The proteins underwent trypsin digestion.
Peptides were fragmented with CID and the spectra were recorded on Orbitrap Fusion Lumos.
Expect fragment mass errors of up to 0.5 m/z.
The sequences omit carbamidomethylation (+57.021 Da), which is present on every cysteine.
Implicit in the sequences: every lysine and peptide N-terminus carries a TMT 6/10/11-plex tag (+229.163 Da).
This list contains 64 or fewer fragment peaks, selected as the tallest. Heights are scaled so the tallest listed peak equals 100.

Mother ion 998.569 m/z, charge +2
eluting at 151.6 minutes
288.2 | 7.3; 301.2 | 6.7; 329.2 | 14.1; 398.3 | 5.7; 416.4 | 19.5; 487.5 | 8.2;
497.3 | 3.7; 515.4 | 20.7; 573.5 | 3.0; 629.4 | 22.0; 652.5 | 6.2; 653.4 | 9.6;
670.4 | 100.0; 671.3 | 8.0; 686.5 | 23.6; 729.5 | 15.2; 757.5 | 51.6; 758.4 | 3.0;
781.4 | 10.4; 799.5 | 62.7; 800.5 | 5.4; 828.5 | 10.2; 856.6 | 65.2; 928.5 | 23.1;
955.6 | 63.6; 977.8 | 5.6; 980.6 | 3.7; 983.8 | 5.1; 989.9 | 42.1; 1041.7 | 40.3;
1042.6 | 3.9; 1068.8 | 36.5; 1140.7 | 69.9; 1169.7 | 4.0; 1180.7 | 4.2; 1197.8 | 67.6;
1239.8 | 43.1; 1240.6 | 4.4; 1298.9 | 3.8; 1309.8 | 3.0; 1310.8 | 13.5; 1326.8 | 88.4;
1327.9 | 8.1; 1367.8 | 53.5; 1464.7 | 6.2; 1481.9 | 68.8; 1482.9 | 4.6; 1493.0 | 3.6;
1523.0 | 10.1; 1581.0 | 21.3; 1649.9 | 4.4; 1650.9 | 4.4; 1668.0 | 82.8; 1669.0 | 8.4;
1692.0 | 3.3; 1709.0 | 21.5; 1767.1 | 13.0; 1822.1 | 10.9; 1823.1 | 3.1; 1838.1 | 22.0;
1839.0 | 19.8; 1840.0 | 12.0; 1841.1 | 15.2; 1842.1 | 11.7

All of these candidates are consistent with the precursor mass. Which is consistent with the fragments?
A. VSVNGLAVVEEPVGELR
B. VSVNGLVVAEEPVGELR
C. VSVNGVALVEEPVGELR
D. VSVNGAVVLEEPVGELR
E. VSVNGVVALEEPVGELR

D (VSVNGAVVLEEPVGELR). Matched b and y fragment ions: 21 for A, 21 for B, 23 for C, 27 for D and 23 for E.

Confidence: 0.99
What each peak is:
m/z 670.4: y6+
m/z 1326.8: b11+
m/z 1668.0: y16+
m/z 1140.7: y10+
m/z 1481.9: y14+
m/z 1197.8: b10+
m/z 856.6: b7+
m/z 955.6: b8+
m/z 799.5: y7+
m/z 1367.8: y13+
m/z 757.5: b6+
m/z 1239.8: y11+
m/z 989.9: prec-H2O++
m/z 1041.7: y9+
m/z 1068.8: b9+
m/z 686.5: b5+
m/z 928.5: y8+
m/z 629.4: b4+
m/z 1709.0: b15+
m/z 1581.0: y15+
m/z 515.4: b3+
m/z 416.4: b2+
m/z 729.5: a6+
m/z 329.2: b1+
m/z 1310.8: y12+
m/z 1822.1: b16+
m/z 781.4: y7-H2O+
m/z 828.5: a7+
m/z 1523.0: b13+
m/z 653.4: y6-NH3+
m/z 1669.0: y16+ M+1
m/z 487.5: a3+
m/z 1327.9: b11+ M+1
m/z 671.3: y6+ M+1
m/z 288.2: y2+
m/z 301.2: a1+
m/z 1464.7: y14-NH3+
m/z 652.5: y6-H2O+
m/z 398.3: b2-H2O+
m/z 800.5: y7+ M+1
m/z 1482.9: y14+ M+1
m/z 1649.9: y16-H2O+
m/z 1240.6: y11+ M+1
m/z 1180.7: b10-NH3+
m/z 1169.7: a10+
m/z 1042.6: y9+ M+1
m/z 1298.9: a11+
m/z 497.3: b3-H2O+
m/z 1692.0: b15-NH3+
m/z 1823.1: b16+ M+1
m/z 1309.8: b11-NH3+
m/z 758.4: b6+ M+1
m/z 573.5: y5+